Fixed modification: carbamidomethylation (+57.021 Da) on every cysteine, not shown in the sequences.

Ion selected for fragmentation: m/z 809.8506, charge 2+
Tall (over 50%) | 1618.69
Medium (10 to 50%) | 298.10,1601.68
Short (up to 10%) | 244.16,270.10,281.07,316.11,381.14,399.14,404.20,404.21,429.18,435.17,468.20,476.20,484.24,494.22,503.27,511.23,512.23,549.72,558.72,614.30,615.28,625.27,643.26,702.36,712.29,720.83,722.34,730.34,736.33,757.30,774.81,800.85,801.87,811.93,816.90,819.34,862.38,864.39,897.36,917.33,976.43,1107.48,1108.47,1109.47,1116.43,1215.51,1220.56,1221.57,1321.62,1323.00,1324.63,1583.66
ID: CHTIMNCAQVCPK (99%)
Modifications: only the fixed ones | Explained intensity: 77% | Bond coverage: 9 of 12 | Precursor neutral mass: 1617.687 Da | Order taken from the database: C1-H2, A8-Q9, P12-K13
Annotated peaks: 1618.69 precursor, 298.10 b2, 976.43 y8, 399.14 b3, 800.85 precursor-H2O++, 512.23 b4, 404.20 y3, 1107.48 y9, 862.38 y7, 494.22 b4-H2O, 1321.62 y11, 503.27 y4, 643.26 b5, 702.36 y6, 244.16 y2, 1215.51 b10, 757.30 b6, 1116.43 b9, 270.10 a2, 720.83 y12-H2O++, 558.72 b9++, 484.24 a4, 1221.57 y10 iso1, 615.28 a5, 614.30 y5-NH3, 1220.56 y10, 381.14 b3-H2O, 549.72 b9-H2O++, 917.33 b7, 625.27 b5-H2O

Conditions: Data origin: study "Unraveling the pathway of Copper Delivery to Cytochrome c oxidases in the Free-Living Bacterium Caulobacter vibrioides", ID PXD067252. Sampled organism(s): Caulobacter vibrioides NA1000. Conditions of this sample: strain: NA1000; material: whole cells. Protease for the digest: trypsin. Mass spectrometer used: timsTOF Pro.